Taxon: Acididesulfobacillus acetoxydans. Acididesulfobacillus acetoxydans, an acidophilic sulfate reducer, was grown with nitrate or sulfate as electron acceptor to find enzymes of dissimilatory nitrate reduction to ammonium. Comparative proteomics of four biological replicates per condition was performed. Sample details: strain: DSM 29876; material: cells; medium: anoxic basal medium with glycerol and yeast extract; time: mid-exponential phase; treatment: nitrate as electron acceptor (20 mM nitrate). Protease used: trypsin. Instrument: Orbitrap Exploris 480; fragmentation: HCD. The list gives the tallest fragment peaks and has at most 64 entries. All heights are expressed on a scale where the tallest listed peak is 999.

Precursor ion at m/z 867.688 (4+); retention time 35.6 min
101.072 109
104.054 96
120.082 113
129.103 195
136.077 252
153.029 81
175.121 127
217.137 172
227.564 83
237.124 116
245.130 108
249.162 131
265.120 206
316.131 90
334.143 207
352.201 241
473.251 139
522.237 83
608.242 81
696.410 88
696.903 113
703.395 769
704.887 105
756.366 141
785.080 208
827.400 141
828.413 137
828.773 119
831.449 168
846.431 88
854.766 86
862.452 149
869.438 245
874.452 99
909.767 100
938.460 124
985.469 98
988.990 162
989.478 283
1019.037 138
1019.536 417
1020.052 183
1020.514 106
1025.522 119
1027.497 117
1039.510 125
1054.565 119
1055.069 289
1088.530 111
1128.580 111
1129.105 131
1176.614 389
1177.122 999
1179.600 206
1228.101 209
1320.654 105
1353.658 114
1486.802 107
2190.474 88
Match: YSTIGWNYMPFAGGSVIHPHLQALAGPEPSNR 90%
Modified residues: none; Intensity explained: 37%; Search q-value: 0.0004; Species: Acididesulfobacillus acetoxydans; Neutral mass: 3466.723 Da; Order taken from the database: Y1-T3, I4-Y8, P10-F11, G13-H18, P19-L24, G26-E28, P29-N31
Fragment matches: immonium Q at 101.072, immonium M at 104.054, immonium F at 120.082, immonium Y at 136.077, y1 at 175.121, y4^2+ at 237.124, b3-18 at 334.143, y4 at 473.251, y7 at 756.366, y8 at 827.400, y24^3+ at 828.413, y20^2+ at 1019.037, y29^3+ at 1039.510, y21^2+ at 1054.565, y21^2+ isotope at 1055.069, y23^2+ at 1176.614, y23^2+ isotope at 1177.122, y14 at 1486.802